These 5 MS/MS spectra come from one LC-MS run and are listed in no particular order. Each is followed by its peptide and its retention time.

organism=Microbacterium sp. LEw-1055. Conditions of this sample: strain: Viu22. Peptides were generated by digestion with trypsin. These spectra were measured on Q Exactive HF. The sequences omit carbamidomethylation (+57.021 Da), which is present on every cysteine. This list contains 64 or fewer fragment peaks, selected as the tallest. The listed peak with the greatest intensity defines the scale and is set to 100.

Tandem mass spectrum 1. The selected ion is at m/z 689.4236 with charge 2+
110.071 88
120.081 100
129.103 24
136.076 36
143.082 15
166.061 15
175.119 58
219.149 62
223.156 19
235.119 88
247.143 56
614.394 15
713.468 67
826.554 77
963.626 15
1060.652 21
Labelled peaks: 120.081 (immonium F), 235.119 (int PH), 110.071 (immonium H), 826.554 (y8), 713.468 (y7), 219.149 (a2), 175.119 (y1), 247.143 (b2), 1060.652 (y10), 963.626 (y9), 143.082 (int AA), 614.394 (y6)
Proposed sequence: FVAPHIVAALALR [0.99]
RT: 83.5 min

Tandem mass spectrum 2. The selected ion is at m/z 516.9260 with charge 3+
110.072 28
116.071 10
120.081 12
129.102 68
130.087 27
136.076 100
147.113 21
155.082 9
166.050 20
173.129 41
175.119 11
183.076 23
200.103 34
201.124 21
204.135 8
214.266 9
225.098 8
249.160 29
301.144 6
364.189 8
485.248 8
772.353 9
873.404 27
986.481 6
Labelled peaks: 136.076 (immonium Y), 129.102 (y1-18), 173.129 (int SI-28), 200.103 (b2), 110.072 (immonium H), 130.087 (y1-17), 873.404 (y9), 183.076 (b2-17), 147.113 (y1), 201.124 (int SI), 772.353 (y8), 364.189 (int SIY), 225.098 (int HS), 204.135 (y2), 485.248 (y5), 986.481 (y10)
Proposed sequence: AQSIYITSAEGHSGK [0.99]
RT: 31.4 min

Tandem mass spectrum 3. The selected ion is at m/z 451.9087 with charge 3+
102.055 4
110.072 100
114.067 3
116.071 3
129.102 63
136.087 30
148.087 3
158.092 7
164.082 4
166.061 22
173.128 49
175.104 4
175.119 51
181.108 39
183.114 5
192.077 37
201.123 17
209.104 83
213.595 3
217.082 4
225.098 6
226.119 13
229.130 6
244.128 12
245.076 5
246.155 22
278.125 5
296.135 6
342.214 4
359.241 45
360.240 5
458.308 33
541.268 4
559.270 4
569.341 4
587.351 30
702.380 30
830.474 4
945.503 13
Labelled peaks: 110.072 (immonium H), 209.104 (b2), 175.119 (y1), 173.128 (int SL-28), 359.241 (y3), 181.108 (a2), 458.308 (y4), 702.380 (y6), 587.351 (y5), 246.155 (y2), 201.123 (int SL), 945.503 (y8), 244.128 (int DK), 158.092 (y1-17), 225.098 (int HS), 296.135 (b3), 229.130 (y2-17), 183.114 (int SL-18), 245.076 (int DE), 278.125 (b3-18), 217.082 (int DE-28), 830.474 (y7), 342.214 (y3-17), 569.341 (y5-18), 102.055 (immonium E)
Proposed sequence: AHSLDKDEVIAR [0.99]
RT: 21.4 min

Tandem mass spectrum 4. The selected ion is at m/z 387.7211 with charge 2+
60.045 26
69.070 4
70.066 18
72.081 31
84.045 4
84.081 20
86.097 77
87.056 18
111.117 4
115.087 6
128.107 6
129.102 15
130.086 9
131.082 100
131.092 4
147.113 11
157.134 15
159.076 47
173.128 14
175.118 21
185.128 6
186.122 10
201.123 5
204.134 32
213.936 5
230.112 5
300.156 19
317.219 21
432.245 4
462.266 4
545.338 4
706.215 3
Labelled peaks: 131.082 (a2), 86.097 (immonium L/I), 159.076 (b2), 204.134 (y2), 60.045 (a1), 317.219 (y3), 84.081 (immonium K-17), 300.156 (int ALD), 157.134 (int AL-28), 129.102 (y1-18), 147.113 (y1), 186.122 (y2-18), 130.086 (y1-17), 185.128 (int AL), 230.112 (b3), 432.245 (y4)
Proposed sequence: SAALDLGK [0.99]
RT: 32.8 min

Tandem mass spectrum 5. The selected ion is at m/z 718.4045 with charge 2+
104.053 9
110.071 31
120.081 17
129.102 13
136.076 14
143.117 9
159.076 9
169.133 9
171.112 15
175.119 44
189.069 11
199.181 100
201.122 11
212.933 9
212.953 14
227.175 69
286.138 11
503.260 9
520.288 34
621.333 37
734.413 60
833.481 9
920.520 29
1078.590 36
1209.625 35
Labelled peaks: 199.181 (a2), 227.175 (b2), 734.413 (y6), 175.119 (y1), 621.333 (y5), 1078.590 (y10), 1209.625 (y11), 520.288 (y4), 920.520 (y8), 120.081 (immonium F), 189.069 (int MG), 159.076 (int GT), 104.053 (immonium M), 503.260 (y4-17), 833.481 (y7)
Proposed sequence: ILMGTSVLTPTFR [0.99]
RT: 89.9 min